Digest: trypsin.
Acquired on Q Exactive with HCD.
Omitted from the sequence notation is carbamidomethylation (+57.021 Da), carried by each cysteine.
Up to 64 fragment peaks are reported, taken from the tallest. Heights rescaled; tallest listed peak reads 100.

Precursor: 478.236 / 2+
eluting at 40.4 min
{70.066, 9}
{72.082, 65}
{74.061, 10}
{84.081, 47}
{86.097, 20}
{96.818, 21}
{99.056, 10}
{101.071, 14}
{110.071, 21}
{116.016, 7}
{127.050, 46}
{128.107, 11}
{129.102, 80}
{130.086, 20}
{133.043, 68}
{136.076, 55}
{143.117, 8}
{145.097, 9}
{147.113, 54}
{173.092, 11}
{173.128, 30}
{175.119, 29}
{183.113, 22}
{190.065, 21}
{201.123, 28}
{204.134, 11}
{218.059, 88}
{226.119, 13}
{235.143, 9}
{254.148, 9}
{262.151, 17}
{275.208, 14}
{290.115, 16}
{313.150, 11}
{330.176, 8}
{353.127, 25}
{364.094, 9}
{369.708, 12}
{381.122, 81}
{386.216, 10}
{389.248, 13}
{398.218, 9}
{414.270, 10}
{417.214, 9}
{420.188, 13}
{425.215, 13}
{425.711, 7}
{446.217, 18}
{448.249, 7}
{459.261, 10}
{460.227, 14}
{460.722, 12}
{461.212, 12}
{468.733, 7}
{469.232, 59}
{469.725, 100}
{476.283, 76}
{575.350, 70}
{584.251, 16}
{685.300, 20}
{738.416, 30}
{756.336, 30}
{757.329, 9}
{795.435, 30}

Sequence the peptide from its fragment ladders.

In neutral form, the 2+ precursor at m/z 478.236 has a mass of 954.457 Da.

y ladder, starting at 19.018 for water plus a proton, read from the C-terminus:
y1 147.113: +128.095 = K
y2 275.208: +128.095 = K
y3 389.248: +114.040 = N
y4 476.283: +87.035 = S
y5 575.350: +99.067 = V
y6 738.416: +163.066 = Y
y7 795.435: +57.019 = G
Whole peptide (MH+) minus the last y ion: 160.03 = C(+57.02)

Start at 1.007 (a proton) and follow the b series from the N-terminus:
b2 218.059: +217.052 = a mass that would fit C(+57.02) + G
b3 381.122: +163.063 = Y

CGYVSNKK is the matched peptide, and its calculated mass is 954.459 Da.

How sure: very strong, 99%
Fragment annotation: 72.082: immonium V | 84.081: immonium K-NH3 | 129.102: y1-H2O | 130.086: y1-NH3 | 133.043: a1 | 136.076: immonium Y | 147.113: y1 | 190.065: a2 | 218.059: b2 | 275.208: y2 | 330.176: internal SNK | 353.127: a3 | 369.708: y6²⁺ | 381.122: b3 | 389.248: y3 | 398.218: y7²⁺ | 459.261: y4-NH3 | 469.232: p-H2O²⁺ | 469.725: p-NH3²⁺ | 476.283: y4 | 575.350: y5 | 738.416: y6 | 795.435: y7